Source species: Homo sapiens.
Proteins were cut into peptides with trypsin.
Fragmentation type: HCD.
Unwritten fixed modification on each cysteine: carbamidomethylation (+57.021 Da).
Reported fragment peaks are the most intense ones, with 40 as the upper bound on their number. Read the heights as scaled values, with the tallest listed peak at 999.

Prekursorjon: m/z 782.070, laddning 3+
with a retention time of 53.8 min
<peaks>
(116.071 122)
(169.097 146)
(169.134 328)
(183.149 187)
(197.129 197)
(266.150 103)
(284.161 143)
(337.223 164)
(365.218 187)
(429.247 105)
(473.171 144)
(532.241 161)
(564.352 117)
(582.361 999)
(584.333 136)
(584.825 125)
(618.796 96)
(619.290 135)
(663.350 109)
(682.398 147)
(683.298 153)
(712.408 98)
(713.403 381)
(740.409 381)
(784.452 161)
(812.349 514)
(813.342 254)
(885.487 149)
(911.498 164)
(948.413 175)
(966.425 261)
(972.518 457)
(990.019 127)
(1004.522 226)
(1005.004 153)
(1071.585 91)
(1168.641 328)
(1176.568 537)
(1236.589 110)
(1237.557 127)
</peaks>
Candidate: MPDEPLEPGPLPVSTAMPPGLAK
Assignment confidence: confident, 98%
Other contenders: -
Modifications: none
Share of listed intensity explained: 59%
Cleavages seen: 9 of 22
From protein: Bromodomain-containing protein 2 (BRD2, P25440)
Taxon: Homo sapiens
Observed mass: 2343.188 Da
Order not fixed by the main ion series: M1-E4, P5-E7, P8-G9, P10-L11, T15-A16, P18-K23
Peak identities:
  169.134 internal-PV-CO
  197.129 internal-PV
  266.150 internal-PVS-H2O
  284.161 internal-PVS
  365.218 internal-PGPL
  473.171 b(4)
  582.361 y(6)
  584.825 y(12)²⁺
  713.403 y(7)
  812.349 b(7)
  885.487 y(9)
  948.413 b(9)-H2O
  966.425 b(9)
  972.518 y(10)
  1071.585 y(11)
  1168.641 y(12)
  1176.568 b(11)